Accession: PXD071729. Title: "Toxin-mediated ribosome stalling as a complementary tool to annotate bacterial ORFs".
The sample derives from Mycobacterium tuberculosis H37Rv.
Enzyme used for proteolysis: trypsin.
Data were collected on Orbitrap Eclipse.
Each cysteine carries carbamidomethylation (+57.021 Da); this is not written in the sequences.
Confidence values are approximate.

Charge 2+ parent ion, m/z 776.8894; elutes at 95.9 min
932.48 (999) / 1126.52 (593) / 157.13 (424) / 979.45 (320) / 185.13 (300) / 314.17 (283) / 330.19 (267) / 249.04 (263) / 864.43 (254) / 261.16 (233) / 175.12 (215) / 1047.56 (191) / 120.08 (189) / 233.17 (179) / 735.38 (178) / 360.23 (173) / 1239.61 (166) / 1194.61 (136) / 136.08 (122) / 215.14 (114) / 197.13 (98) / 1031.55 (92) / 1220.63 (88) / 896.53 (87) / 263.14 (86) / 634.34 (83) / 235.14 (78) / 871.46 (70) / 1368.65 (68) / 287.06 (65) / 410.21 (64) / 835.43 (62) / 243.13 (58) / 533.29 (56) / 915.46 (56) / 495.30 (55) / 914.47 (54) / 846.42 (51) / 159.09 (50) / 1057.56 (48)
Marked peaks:
175.12 y_1
533.29 y_4
634.34 y_5
735.38 y_6
864.43 y_7
979.45 y_8
1126.52 y_9
1239.61 y_10
1368.65 y_11
185.13 b_2
314.17 b_3
846.42 y_7-H2O
157.13 a_2
215.14 internal LE-CO
243.13 internal LE
120.08 imm F
Plausible peptides:
- ALEIFDETTCVVR 99%
Modified residues: only the fixed ones
Formula: C67H109N17O23S
Monoisotopic mass: 1551.7603 Da
Matched intensity: 48%
Backbone bonds with an ion: 9 of 12
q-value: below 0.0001
Source protein: NADH-quinone oxidoreductase subunit F (nuoF, P9WIV7)
Taxon: Mycobacterium tuberculosis
Measured neutral mass: 1551.764 Da
Stretches of unproven order: A1-L2, C10-V12
Looks chimeric with: FLVYVPGASSTGISR (2+), giving b_2 261.16, b_3 360.23, y_9 835.43, y_10 932.48, y_11 1031.55, y_12 1194.61